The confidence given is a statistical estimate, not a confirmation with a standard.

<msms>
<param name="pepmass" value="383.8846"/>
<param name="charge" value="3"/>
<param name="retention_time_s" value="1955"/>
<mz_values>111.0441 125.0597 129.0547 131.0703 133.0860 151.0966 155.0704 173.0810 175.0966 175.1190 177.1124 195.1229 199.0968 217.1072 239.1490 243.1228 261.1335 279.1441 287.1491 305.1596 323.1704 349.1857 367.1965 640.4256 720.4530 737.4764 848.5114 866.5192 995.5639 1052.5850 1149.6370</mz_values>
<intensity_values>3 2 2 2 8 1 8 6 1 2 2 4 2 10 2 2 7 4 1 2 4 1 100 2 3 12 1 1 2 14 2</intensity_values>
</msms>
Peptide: PGEEPPIVRR (99%)
Modifications: none
Formula: C50H84N16O15
Intensity explained: 18%
Cleavages seen: 6 of 9
Organism: Homo sapiens
Order not shown by the fragments: P6-R9
Peaks accounted for:
1052.5850	y9
737.4764	y6
720.4530	y6-NH3
640.4256	y5
1149.6370	prec
175.1190	y1
995.5639	y8
848.5114	y7-H2O
866.5192	y7

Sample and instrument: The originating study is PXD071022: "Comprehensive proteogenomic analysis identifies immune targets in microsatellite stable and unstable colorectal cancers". Derived from Homo sapiens. Experimental condition: material: primary tumor tissue (colon); clinical group: colorectal adenocarcinoma; extract: HLA class I peptides (W6/32 immunoprecipitation). The peptides went into the measurement without being digested by a protease. The experiment used Orbitrap Ascend as its mass spectrometer.